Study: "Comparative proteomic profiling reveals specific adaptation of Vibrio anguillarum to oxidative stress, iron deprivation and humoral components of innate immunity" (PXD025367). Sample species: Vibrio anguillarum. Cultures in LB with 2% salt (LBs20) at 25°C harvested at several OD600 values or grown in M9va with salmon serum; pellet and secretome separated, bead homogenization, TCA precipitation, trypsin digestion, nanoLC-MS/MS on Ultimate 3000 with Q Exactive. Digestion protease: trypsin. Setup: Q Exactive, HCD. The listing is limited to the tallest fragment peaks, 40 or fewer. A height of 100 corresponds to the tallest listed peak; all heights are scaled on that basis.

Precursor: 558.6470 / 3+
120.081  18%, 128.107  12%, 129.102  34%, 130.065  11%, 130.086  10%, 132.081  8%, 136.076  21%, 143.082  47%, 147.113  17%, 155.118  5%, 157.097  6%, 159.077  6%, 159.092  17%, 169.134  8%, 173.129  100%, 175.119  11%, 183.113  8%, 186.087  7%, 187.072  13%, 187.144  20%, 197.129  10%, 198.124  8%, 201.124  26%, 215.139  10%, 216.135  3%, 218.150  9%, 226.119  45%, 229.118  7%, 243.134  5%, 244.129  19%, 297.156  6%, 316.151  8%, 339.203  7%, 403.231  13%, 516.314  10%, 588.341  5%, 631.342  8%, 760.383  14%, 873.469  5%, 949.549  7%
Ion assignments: immonium Y = 136.076; a2 = 173.129; y1 = 175.119; b2-H2O = 183.113; b2 = 201.124; internal-PQA = 297.156; b3 = 316.151; internal-LPQ = 339.203; y8 = 949.549
ID: SIDALPQAALDYIKR (confidence 0.90)
PTMs: none | Bonds covered: 4 of 14 | Source protein: Adenylosuccinate synthetase (purA, A0ABD4QTR5) | Protein positions: 388-402 | Species: Vibrio anguillarum